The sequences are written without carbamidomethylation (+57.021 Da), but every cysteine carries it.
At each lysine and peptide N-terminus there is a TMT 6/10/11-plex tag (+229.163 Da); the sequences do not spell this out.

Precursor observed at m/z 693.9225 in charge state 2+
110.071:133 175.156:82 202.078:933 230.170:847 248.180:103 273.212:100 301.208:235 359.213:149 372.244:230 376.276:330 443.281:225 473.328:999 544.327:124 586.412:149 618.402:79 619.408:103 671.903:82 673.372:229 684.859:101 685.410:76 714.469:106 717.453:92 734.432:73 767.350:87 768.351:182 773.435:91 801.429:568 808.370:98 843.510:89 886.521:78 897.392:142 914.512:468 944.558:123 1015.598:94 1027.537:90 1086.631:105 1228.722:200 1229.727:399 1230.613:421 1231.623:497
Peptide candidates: {"AAATEQLPK": 0.99}
Molecular formula: C56[13C]8H109N13[15N]2O18
Monoisotopic mass: 1385.8284 Da
Precursor mass error: +1.5 ppm
Explained intensity: 57%
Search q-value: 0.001
Source protein: Small ribosomal subunit protein bS20 (rpsT, A0A1Z3W808)
Protein positions: 42-50
Neutral mass: 1385.830 Da
Ion assignments: intact tag at 230.170, a_1 at 273.212, b_1 at 301.208, b_2 at 372.244, y_1 at 376.276, b_3 at 443.281, y_2 at 473.328, b_4 at 544.327, y_3 at 586.412, b_5 at 673.372, prec-NH3 2+ at 685.410, y_4 at 714.469, a_6 at 773.435, b_6 at 801.429, y_5 at 843.510, a_7 at 886.521, b_7 at 914.512, y_6 at 944.558, y_7 at 1015.598, y_8 at 1086.631

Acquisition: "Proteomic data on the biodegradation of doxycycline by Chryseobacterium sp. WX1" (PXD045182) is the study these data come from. The sample is from Chryseobacterium sp. P567. Sample conditions: strain: WX1; material: cells; time: 24 h; medium: doxycycline degradation medium. Digestion of the proteins employed trypsin. MS instrument: Orbitrap Exploris 480 | fragmentation: HCD.